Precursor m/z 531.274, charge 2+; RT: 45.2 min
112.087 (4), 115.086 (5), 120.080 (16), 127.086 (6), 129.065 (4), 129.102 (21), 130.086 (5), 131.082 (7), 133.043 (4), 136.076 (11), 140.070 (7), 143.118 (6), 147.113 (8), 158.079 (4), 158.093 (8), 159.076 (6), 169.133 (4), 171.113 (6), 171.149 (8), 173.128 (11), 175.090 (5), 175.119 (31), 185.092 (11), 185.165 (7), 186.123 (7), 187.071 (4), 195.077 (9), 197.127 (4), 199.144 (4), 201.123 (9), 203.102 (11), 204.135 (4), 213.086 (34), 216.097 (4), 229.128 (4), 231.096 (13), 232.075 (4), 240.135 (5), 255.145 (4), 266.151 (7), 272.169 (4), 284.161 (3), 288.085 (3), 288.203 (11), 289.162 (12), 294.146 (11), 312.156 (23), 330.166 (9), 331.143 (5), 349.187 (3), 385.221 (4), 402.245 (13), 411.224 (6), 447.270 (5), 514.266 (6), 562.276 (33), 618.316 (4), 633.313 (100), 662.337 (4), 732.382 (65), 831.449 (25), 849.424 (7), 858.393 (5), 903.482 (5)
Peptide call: ETVVAC[Carbamidomethyl]LGGR
Estimated confidence: 0.99
Lower-ranked matches: n/a
PTMs: carbamidomethylation on C6
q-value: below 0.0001
Protein: Transcriptional regulator, TetR family (Rmet_5643, Q1LBH4)
Position in protein: 161-170
Taxon: Cupriavidus metallidurans
Order not fixed by the main ion series: E1-T2
Fragment annotation:
m/z 112.087: imm R-NH3
m/z 133.043: imm C(cam)
m/z 143.118: int. VA-CO
m/z 158.093: y1-NH3
m/z 171.113: int. VA
m/z 171.149: int. VV-CO
m/z 173.128: int. TV-CO
m/z 175.119: y1
m/z 199.144: int. VV
m/z 201.123: int. TV
m/z 203.102: a2
m/z 213.086: b2-H2O
m/z 231.096: b2
m/z 232.075: int. AC[Carbamidomethyl]
m/z 289.162: y3
m/z 312.156: b3-H2O
m/z 330.166: b3
m/z 331.143: int. VAC[Carbamidomethyl]
m/z 385.221: y4-NH3
m/z 402.245: y4
m/z 411.224: b4-H2O
m/z 562.276: y5
m/z 633.313: y6
m/z 732.382: y7
m/z 831.449: y8

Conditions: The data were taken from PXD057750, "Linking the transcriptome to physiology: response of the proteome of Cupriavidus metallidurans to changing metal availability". The sample was prepared from Cupriavidus metallidurans CH34. Ultrasonication, ultracentrifugation into soluble and membrane fractions, SP3 digestion with trypsin/Lys-C, C18 cleanup; 180 min nanoLC gradient, Orbitrap Exploris 480 with FAIMS, label-free. Recorded for this sample: medium: Tris-buffered mineral salt medium with sodium gluconate. The sample was digested using trypsin. Setup: Orbitrap Exploris 480, HCD.